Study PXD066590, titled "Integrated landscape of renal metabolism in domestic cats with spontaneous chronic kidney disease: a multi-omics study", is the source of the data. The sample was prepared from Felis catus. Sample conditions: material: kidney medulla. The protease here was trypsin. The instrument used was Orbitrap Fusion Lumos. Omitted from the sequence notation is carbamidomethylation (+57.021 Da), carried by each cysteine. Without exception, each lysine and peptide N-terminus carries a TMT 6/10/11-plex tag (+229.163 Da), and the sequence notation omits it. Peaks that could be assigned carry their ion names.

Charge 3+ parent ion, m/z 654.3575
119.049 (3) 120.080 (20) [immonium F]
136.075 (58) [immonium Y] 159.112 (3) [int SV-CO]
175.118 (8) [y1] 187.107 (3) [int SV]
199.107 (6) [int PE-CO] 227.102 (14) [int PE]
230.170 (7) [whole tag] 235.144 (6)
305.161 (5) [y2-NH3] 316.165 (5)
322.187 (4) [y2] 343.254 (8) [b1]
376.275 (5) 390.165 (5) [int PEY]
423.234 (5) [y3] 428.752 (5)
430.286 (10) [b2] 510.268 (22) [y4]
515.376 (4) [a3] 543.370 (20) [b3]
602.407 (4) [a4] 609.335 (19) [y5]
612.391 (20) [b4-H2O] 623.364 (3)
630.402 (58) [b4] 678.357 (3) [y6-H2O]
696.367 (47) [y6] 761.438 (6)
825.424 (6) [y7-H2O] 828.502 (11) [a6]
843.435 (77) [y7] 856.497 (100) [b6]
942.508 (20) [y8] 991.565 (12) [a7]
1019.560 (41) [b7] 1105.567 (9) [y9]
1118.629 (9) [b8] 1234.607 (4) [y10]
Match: ISLSPEYVFSVSTFR
Assignment confidence: confident
Not ruled out: none
Molecular formula: C89[13C]4H142N19[15N]O26
Mass error: -0.1 ppm
Protein match: Collagen type VI alpha 3 chain (COL6A3, A0ABI7X184)
Organism: Felis catus
Measured neutral mass: 1960.051 Da
Residues whose order the peaks leave open: none